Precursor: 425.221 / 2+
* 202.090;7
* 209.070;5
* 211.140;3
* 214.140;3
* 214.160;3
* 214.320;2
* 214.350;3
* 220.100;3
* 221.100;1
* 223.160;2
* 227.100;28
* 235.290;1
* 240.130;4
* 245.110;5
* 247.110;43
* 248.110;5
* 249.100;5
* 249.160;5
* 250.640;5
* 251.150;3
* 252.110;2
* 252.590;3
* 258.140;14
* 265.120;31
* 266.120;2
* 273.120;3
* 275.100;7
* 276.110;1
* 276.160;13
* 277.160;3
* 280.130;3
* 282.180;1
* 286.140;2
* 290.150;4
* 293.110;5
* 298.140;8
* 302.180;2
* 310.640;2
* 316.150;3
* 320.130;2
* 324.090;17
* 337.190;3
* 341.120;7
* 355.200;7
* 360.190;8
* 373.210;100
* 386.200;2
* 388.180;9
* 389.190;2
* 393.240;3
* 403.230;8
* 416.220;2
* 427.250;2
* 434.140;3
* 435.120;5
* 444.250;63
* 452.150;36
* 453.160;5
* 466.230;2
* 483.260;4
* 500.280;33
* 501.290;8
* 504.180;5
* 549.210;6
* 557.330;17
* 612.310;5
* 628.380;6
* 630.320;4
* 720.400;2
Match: EYIAPEK
Certainty: confident, 98%
Modifications: none | Chemical formula: C39H60N8O13 | Calculated mass: 848.4280 Da | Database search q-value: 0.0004 | Neutral mass: 848.427 Da | Specificity: one end was not made by the enzyme | Order taken from the database: E6-K7
Assignments:
- 258.140: y2-18
- 265.120: a2
- 275.100: b2-18
- 276.160: y2
- 280.130: internal APE-18
- 293.110: b2
- 298.140: internal APE
- 355.200: y3-18
- 373.210: y3
- 388.180: b3-18
- 416.220: parent-18^2
- 444.250: y4
- 557.330: y5
- 720.400: y6

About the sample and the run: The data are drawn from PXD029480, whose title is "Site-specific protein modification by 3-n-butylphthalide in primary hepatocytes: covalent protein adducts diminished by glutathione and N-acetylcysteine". The material is from Rattus norvegicus. Digestion protease: trypsin. Data acquired on Q Exactive HF-X.